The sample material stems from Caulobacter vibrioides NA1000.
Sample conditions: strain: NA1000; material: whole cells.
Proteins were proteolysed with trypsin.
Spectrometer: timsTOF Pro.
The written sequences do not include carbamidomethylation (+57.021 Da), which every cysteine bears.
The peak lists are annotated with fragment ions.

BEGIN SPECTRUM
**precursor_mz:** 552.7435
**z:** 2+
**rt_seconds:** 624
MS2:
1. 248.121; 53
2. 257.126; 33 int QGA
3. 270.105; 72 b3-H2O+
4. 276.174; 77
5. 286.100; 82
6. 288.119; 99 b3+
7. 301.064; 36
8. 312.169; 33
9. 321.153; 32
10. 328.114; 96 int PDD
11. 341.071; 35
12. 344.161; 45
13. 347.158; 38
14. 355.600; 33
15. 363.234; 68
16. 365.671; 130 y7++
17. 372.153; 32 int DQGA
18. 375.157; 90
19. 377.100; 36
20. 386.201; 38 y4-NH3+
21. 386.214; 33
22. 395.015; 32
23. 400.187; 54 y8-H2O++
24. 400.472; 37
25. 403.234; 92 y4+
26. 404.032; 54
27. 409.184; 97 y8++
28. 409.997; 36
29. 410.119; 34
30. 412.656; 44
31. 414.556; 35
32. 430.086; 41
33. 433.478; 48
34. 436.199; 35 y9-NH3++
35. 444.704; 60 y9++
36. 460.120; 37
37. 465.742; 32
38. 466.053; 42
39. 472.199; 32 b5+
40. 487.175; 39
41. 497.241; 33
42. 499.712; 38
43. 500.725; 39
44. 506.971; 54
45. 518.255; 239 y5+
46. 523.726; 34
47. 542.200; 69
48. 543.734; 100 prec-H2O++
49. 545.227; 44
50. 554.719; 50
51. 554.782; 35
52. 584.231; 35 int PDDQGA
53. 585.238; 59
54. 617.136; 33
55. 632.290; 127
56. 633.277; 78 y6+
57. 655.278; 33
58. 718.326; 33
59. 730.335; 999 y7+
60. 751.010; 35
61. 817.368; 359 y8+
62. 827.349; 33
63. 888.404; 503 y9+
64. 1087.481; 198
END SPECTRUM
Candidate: SEASPDDQGAK (secure, 99%)
Elemental formula: C43H69N13O21 | Theoretical neutral mass: 1103.4731 Da | Mass error: -0.6 ppm | Matched intensity: 60% | Bonds covered: 6 of 10 | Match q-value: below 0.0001 | Protein match: Inner membrane-spanning protein YciB (yciB, A0A0H3CE37) | Position in protein: 2-12 | Protein's organism: Caulobacter vibrioides